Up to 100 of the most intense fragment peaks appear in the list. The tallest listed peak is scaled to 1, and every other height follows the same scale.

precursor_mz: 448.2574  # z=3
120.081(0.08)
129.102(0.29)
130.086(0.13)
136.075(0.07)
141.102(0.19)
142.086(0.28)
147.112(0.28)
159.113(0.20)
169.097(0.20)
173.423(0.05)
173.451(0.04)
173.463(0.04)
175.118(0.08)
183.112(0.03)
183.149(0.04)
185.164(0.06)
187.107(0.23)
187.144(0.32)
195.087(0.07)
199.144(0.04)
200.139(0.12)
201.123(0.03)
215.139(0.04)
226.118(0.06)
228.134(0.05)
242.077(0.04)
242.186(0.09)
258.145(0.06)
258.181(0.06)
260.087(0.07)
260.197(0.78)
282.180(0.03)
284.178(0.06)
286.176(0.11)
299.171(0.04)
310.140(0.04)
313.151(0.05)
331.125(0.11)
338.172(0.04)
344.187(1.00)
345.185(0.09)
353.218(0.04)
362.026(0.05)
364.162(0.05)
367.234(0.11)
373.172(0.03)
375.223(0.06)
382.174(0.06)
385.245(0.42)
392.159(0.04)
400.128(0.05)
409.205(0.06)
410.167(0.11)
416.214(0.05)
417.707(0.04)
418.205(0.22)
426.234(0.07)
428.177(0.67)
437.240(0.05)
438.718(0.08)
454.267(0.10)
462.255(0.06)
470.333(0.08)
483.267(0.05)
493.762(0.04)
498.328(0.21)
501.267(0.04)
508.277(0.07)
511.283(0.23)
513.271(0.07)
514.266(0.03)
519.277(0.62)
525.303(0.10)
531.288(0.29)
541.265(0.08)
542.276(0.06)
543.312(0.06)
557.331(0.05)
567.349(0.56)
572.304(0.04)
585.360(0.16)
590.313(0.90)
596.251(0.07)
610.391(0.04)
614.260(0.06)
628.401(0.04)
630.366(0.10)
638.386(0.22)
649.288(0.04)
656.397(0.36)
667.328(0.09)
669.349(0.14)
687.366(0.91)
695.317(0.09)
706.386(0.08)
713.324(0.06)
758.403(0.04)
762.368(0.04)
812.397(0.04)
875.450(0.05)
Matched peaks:
  129.102 y1-H2O
  130.086 y1-NH3
  141.102 int(AP-CO)
  147.112 y1
  159.113 a1
  169.097 int(AP)
  183.112 int(IS-H2O)
  199.144 int(VV)
  201.123 int(IS)
  226.118 int(PAG)
  242.077 int(GSD-H2O)
  242.186 y2-H2O
  258.181 a2
  260.087 int(GSD)
  260.197 y2
  284.178 b5-H2O^2+
  286.176 b2
  313.151 int(PAGS)
  331.125 int(AGSD)
  344.187 y7^2+
  367.234 b3-H2O
  373.172 int(GSDL)
  375.223 y3
  385.245 b3
  428.177 int(PAGSD)
  462.255 y4
  470.333 a4
  498.328 b4
  501.267 y5-H2O
  519.277 y5
  541.265 int(PAGSDL)
  567.349 b5-H2O
  572.304 y6-H2O
  585.360 b5
  590.313 y6
  628.401 a6
  638.386 b6-H2O
  656.397 b6
  687.366 y7
  758.403 y8
Likeliest peptide: K[+58.0055]VVISAPAGSDLK [favoured]

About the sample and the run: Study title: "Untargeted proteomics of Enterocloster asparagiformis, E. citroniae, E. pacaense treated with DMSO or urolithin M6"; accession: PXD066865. The sample: material: cell lysate; treatment: vehicle (DMSO); time: 4 h. The protein sample was treated with trypsin for digestion. The instrument was Orbitrap Fusion.